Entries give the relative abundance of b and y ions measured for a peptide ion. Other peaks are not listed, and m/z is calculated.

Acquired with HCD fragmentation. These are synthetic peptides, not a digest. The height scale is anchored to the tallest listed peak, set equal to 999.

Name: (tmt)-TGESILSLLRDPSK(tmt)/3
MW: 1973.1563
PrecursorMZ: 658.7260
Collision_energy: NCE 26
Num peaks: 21
280.684 30 y(3)++
331.218 40 b(1)+
376.276 40 y(1)+
416.248 30 y(5)++
472.790 20 y(6)++
517.282 60 b(3)+
560.361 549 y(3)+
572.848 20 y(8)++
629.390 30 y(9)++
650.395 120 b(10)++
675.387 90 y(4)+
685.932 20 y(10)++
707.909 999 b(11)++
717.398 30 b(5)+
729.448 100 y(11)++
799.951 20 b(13)++
822.480 80 y(13)++
830.482 20 b(6)+
831.489 20 y(5)+
917.514 30 b(7)+
1030.598 20 b(8)+

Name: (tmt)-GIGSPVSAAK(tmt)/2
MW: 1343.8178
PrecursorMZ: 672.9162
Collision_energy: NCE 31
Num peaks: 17
287.192 307 b(1)+
376.276 500 y(1)+
400.276 615 b(2)+
447.313 346 y(2)+
457.297 307 b(3)+
518.350 230 y(3)+
544.329 999 b(4)+
605.382 461 y(4)+
704.450 77 y(5)+
740.450 230 b(6)+
801.503 692 y(6)+
827.482 115 b(7)+
888.535 154 y(7)+
898.520 154 b(8)+
945.557 423 y(8)+
969.557 154 b(9)+
1058.641 115 y(9)+

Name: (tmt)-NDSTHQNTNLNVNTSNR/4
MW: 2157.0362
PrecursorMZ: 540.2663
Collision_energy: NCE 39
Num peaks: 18
175.119 180 y(1)+
289.162 90 y(2)+
376.194 260 y(3)+
392.693 60 b(5)++
456.722 220 b(6)++
477.242 470 y(4)+
513.744 420 b(7)++
564.268 260 b(8)++
591.284 779 y(5)+
621.289 999 b(9)++
647.320 80 b(4)+
677.831 360 b(10)++
690.353 190 y(6)+
734.853 350 b(11)++
756.369 70 y(13)++
784.379 260 b(5)+
912.437 80 b(6)+
1026.480 50 b(7)+